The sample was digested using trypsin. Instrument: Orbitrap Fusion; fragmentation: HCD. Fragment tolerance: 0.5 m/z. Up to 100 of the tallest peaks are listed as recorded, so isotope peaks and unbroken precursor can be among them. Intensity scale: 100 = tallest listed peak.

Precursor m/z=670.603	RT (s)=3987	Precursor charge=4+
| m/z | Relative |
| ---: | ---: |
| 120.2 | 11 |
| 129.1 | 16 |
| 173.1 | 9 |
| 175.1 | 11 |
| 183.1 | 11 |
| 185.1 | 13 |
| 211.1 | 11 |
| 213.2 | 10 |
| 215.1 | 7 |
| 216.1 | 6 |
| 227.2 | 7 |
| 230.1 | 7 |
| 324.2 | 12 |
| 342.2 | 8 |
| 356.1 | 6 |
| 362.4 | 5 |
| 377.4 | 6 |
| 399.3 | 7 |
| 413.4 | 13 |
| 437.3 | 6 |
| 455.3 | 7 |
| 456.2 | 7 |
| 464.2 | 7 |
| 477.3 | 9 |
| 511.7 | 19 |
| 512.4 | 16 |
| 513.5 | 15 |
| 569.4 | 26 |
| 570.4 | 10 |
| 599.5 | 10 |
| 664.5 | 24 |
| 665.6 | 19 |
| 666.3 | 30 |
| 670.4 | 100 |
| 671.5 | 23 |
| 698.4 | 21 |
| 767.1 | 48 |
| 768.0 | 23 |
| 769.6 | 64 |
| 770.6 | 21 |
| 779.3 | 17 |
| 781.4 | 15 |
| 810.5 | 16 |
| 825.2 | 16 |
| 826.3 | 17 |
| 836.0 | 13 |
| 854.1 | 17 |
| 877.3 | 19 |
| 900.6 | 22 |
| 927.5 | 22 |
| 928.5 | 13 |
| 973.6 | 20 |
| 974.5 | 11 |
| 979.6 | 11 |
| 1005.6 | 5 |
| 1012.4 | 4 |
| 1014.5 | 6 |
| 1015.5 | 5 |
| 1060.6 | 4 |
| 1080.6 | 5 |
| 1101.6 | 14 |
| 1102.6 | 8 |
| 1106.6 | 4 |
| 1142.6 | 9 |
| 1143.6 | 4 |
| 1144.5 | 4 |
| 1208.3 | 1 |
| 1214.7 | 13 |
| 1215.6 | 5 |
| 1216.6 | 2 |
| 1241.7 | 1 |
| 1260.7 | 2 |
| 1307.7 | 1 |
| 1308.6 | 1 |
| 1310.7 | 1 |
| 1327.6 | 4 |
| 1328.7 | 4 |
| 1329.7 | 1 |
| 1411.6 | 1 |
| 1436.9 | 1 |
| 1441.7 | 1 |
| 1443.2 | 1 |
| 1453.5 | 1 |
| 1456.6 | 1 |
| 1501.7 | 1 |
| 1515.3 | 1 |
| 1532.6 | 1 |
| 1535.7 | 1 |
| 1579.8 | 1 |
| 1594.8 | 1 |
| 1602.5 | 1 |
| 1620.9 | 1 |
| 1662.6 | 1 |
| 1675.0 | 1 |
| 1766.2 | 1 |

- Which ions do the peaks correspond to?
  175.1	y1 +R
413.4	y3 +TH
512.4	y4 +V
973.6	y9
1101.6	y10 +Q
1214.7	y11 +L
1327.6	y12 +L
664.5	y12²⁺
769.6	y14²⁺ +PI
877.3	y16²⁺ +SQ
399.3	b3 +RLE
456.2	b4 +G
569.4	b5 +I
698.4	b6 +E
927.5	b8 +ND
464.2	b8²⁺
1014.5	b9 +S
1142.6	b10 +Q
854.1	b15²⁺
129.1	a1
836.0	b23³⁺ or y23-H2O³⁺
666.3	precursor-H2O⁴⁺
570.4	b5 13C
928.5	b8 13C
974.5	y9 13C
1015.5	b9 13C
1102.6	y10 13C
1143.6	b10 13C
1215.6	y11 13C
1328.7	y12 13C

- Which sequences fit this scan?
  RLEGIENDSQPILLQSCTGLVTHR
Reliability: very strong, 99%

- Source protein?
  Supervillin (Svil, Q8K4L3), residues 10 to 33.

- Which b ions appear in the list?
  b3, b4, b5, b6, b8, b9, b10 and b15.

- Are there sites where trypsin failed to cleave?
  1: after R1.